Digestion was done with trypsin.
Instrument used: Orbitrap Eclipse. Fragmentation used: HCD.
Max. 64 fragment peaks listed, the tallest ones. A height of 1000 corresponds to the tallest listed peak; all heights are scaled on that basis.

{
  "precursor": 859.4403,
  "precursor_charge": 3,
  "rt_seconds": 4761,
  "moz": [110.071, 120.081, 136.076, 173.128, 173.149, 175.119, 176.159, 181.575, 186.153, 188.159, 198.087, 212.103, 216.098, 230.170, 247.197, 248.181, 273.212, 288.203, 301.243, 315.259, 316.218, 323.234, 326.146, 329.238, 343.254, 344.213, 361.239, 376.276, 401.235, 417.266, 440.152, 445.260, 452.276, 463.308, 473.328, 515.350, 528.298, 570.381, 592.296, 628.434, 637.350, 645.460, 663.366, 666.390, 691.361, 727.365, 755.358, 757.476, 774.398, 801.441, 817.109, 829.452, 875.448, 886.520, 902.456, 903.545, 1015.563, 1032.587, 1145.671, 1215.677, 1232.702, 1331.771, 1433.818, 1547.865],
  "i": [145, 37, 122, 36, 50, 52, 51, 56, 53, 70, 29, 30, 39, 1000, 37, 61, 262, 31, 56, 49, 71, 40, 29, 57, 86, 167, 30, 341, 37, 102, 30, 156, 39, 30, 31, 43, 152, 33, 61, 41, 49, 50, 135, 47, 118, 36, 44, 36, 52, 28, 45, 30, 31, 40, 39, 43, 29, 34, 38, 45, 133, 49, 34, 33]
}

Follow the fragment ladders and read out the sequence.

Since the precursor at m/z 859.4403 has charge 3+, its neutral mass is 2575.299 Da.

The y series is read from the C-terminus and starts from water plus a proton (19.018):
y1 376.276: +357.258 = K(+229.16)
y3 645.460: +269.184 = a gap, perhaps L/I + R
y5 903.545: +258.085 = a mass that would fit E + E
y6 1032.587: +129.042 = E
y7 1145.671: +113.084 = L/I
y8 1232.702: +87.031 = S
y9 1331.771: +99.069 = V
How far from the last y ion to MH+? 1244.54 = a gap (residues unknown)

Start at 1.007 (a proton) and follow the b series from the N-terminus:
b1 344.213: +343.206 = N with the terminal +229.16
b2 445.260: +101.047 = T
b3 592.296: +147.036 = M(+15.99)
b4 755.358: +163.062 = Y

The complement of y 1331.771 lies 490.18 from b 755.358: a gap (residues unknown)

So far the sequence reads [TMT6plex]-NTM[Oxidation]Y<490.18>VSLE<258.085><269.184>K[TMT6plex], with masses in place of the unread parts. Leu and Ile weigh the same, so both are written L.

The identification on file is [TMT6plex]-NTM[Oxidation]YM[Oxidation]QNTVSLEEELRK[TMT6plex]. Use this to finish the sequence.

490.18 Da is M[Oxidation]QNT, whose residues add up to 490.185.
258.085 Da is EE, whose residues add up to 258.085.
269.184 Da is LR, whose residues add up to 269.185.
Calculated mass 2575.303 Da; observed 2575.299 Da.

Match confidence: firm
Annotated peaks: immonium Y (136.076); tag ion (230.170); a1 (316.218); y3++ (323.234); b1 (344.213); y1 (376.276); a2 (417.266); b2 (445.260); y5++ (452.276); y2-NH3 (515.350); b3-CH4SO (528.298); b3 (592.296); y3-NH3 (628.434); y3 (645.460); y9++ (666.390); b4-CH4SO (691.361); a4 (727.365); b4 (755.358); y4-NH3 (757.476); y12-NH3++ (829.452); y5-NH3 (886.520); y5 (903.545); y6-NH3 (1015.563); y6 (1032.587); y7 (1145.671); y8-NH3 (1215.677); y8 (1232.702); y9 (1331.771)